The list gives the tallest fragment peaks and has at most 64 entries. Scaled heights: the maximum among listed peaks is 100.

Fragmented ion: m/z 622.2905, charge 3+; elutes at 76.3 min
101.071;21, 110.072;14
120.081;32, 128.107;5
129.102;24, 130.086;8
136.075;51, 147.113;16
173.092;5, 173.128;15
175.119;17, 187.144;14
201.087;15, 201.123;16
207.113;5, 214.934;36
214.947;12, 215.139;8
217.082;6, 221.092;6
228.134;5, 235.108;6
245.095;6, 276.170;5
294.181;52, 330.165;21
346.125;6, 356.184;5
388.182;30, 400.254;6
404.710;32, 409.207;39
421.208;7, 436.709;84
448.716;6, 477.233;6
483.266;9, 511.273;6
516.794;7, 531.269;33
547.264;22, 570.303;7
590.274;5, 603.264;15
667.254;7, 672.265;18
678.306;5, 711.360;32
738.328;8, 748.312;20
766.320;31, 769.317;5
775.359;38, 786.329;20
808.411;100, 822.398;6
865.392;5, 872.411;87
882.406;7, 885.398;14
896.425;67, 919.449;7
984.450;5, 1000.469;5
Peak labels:
mz,ion
175.119,y1
547.264,y4
678.306,y5
775.359,y6
388.182,y6++
872.411,y7
436.709,y7++
1000.469,y8
201.123,b2
603.264,b6
766.320,b7
865.392,b8
483.266,y4-CH4SO
711.360,y6-CH4SO
356.184,y6-CH4SO++
808.411,y7-CH4SO
404.710,y7-CH4SO++
748.312,b7-H2O
173.128,a2
738.328,a7
346.125,internal TDE
421.208,internal TGYV
101.071,imm Q
136.075,imm Y
Interpretation: VTDETGYVQPPMPQM(ox)R
Confidence: possible, 55%
Other possibilities: VTDETGYVQPPM(ox)PQMR [possible, 45%]
The doubt is over which residue is modified.
Observed mass: 1863.850 Da

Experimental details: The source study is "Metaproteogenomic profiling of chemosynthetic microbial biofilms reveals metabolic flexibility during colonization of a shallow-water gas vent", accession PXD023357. Recorded for this sample: organism: microbial mat metagenome (Epsilon- and Gammaproteobacteria); material: filamentous microbial biofilm; setting: shallow-water marine gas vent, about 3 m depth; extract: total protein, Laemmli buffer and urea, in-gel trypsin digest; method: label-free nanoLC-MS/MS, C18, Q Exactive HF, data-dependent acquisition. Protease for the digest: trypsin.